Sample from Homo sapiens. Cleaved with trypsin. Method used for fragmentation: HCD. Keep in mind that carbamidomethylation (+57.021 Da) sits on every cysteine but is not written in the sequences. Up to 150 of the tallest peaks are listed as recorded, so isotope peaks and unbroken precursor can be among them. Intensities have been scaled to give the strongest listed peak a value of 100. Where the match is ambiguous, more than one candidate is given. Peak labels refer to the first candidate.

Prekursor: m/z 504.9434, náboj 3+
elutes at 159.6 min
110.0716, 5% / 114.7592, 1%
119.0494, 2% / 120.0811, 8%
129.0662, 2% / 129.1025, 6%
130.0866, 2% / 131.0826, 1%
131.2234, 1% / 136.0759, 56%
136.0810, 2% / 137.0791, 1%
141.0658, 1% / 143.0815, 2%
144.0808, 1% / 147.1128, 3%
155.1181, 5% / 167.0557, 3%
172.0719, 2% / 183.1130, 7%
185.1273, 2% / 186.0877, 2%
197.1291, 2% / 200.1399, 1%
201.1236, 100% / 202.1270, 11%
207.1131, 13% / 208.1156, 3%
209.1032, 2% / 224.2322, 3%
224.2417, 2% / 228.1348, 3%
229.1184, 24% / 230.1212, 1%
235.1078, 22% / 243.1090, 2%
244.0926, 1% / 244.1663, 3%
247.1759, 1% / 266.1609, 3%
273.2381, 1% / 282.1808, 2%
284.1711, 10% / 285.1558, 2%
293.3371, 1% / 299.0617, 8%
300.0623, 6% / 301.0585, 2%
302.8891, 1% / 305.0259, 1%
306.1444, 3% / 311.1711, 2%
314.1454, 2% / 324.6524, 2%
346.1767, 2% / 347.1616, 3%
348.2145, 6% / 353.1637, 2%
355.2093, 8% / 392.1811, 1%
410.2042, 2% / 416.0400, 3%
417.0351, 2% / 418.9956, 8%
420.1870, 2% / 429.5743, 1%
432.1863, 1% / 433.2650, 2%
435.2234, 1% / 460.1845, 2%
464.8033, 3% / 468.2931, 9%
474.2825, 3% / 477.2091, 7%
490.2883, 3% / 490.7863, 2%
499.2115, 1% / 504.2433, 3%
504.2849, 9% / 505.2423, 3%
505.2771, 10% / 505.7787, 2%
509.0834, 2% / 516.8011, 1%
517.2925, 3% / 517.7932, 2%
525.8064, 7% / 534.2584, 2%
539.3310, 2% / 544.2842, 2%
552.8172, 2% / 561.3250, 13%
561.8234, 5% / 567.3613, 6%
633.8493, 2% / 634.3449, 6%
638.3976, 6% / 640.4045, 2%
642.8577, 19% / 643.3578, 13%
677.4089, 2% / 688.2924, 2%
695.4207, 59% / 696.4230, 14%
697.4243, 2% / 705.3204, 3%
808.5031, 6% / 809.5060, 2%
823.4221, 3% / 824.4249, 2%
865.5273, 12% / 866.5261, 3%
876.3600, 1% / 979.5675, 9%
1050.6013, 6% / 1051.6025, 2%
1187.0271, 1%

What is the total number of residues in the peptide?
It has 15 residues.

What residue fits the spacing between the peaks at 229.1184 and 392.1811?
gap=163.0627; residue=tyrosine (Y); residue mass=163.0633

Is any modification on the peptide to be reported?
Modified: yes (deamidation on N1).

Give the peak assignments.
147.1128 y1 +K
284.1711 y2 +H
355.2093 y3 +A
468.2931 y4 +L
567.3613 y5 +V
638.3976 y6 +A
695.4207 y7 +G
348.2145 y7 2+
808.5031 y8 +I
865.5273 y9 +G
433.2650 y9 2+
979.5675 y10 +N
490.2883 y10 2+
1050.6013 y11 +A
525.8064 y11 2+
561.3250 y12 2+ +A
642.8577 y13 2+ +Y
229.1184 b2 +N[+0.9840]L
392.1811 b3 +Y
534.2584 b5 +AA
705.3204 b7 +NG
129.1025 y1-H2O
130.0866 y1-NH3
266.1609 y2-H2O
517.2925 y11-NH3 2+
552.8172 y12-NH3 2+
634.3449 y13-NH3 2+
688.2924 b7-NH3
201.1236 a2
129.0662 internal GA
143.0815 internal AA
172.0719 internal NG
185.1273 internal LA
186.0877 internal AN
207.1131 internal YA-CO
209.1032 internal AH
228.1348 internal GIG
235.1078 internal YA
243.1090 internal ANG
285.1558 internal NGI
306.1444 internal YAA
314.1454 internal AANG
420.1870 internal YAAN
110.0716 Imm-H
136.0759 Imm-Y
137.0791 Imm-Y iso1
202.1270 a2 iso1
208.1156 internal YA-CO iso1
230.1212 b2 iso1
490.7863 y10 2+ iso1
517.7932 y11-NH3 2+ iso1
561.8234 y12 2+ iso1
643.3578 y13 2+ iso1
696.4230 y7 iso1
697.4243 y7 iso2
809.5060 y8 iso1
866.5261 y9 iso1
1051.6025 y11 iso1

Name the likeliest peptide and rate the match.
N[+0.9840]LYAANGIGAVLAHK [high, 99%]

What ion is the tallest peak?
Identity of m/z 201.1236: a2 - the first 2 residues (NL), charge 1+, minus CO.